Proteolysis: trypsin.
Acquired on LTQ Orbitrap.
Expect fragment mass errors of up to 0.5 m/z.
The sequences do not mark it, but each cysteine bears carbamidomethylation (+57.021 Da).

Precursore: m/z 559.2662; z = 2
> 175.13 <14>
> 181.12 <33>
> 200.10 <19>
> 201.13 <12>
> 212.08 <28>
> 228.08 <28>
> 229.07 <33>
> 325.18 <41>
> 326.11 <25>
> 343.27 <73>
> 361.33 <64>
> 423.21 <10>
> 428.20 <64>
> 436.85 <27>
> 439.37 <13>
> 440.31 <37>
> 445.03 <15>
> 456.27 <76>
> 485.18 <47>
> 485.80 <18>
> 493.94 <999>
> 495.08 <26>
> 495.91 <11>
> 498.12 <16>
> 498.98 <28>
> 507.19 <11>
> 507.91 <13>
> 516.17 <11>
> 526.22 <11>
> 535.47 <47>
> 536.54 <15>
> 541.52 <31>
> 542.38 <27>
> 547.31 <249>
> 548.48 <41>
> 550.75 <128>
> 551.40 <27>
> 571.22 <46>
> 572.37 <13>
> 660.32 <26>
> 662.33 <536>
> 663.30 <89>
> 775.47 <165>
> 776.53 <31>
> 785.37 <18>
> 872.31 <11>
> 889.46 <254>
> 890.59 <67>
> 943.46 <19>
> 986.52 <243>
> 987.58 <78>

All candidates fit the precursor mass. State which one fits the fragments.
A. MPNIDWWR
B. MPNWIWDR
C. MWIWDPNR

A, peptide MPNIDWWR. Matching b and y ions: 14 for A, 9 for B and 4 for C.

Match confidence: almost certain, 99%
Annotation: 175.13 is y(1) | 212.08 is b(2)-NH3 | 229.07 is b(2) | 325.18 is b(3)-H2O | 361.33 is y(2) | 428.20 is a(4) | 456.27 is b(4) | 493.94 is y(7)^2 | 547.31 is y(3) | 548.48 is y(3) 13C | 571.22 is b(5) | 572.37 is b(5) 13C | 662.33 is y(4) | 663.30 is y(4) 13C | 775.47 is y(5) | 776.53 is y(5) 13C | 889.46 is y(6) | 890.59 is y(6) 13C | 943.46 is b(7) | 986.52 is y(7) | 987.58 is y(7) 13C